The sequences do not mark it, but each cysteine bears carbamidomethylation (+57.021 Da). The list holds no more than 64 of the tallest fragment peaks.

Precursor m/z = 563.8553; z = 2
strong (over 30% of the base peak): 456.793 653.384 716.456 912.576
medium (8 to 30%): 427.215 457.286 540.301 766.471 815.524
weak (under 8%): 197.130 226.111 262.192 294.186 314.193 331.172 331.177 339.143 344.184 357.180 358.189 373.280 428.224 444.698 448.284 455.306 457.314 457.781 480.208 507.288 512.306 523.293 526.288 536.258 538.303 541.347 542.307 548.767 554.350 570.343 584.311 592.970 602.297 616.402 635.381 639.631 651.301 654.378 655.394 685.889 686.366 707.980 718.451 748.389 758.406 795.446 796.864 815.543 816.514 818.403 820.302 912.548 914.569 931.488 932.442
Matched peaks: 456.79: y8++ | 912.58: y8 | 716.46: y6 | 653.38: internal-PVTEII | 540.30: internal-PVTEI | 815.52: y7 | 427.22: internal-PVTE | 512.31: b5 | 197.13: b2-H2O | 448.28: y8-NH3++ | 344.18: internal-TEI | 373.28: y3
Best match: TIPVTEIILK, strong, 95%
Chemical formula: C53H95N11O15; Calculated mass: 1125.7009 Da; Share of listed intensity explained: 69%; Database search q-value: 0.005; Observed mass: 1125.696 Da

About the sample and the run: Biological source: Candidatus Lokiarchaeum ossiferum. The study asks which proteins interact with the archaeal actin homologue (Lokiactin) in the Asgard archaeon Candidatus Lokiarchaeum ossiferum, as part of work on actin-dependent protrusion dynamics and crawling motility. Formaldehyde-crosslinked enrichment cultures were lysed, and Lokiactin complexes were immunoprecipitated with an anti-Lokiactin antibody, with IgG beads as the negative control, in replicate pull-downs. The sample: material: formaldehyde-crosslinked cell lysate; treatment: IgG beads (control); extract: immunoprecipitation, on-bead digest. Digestion: trypsin. The peptides were measured on timsTOF HT.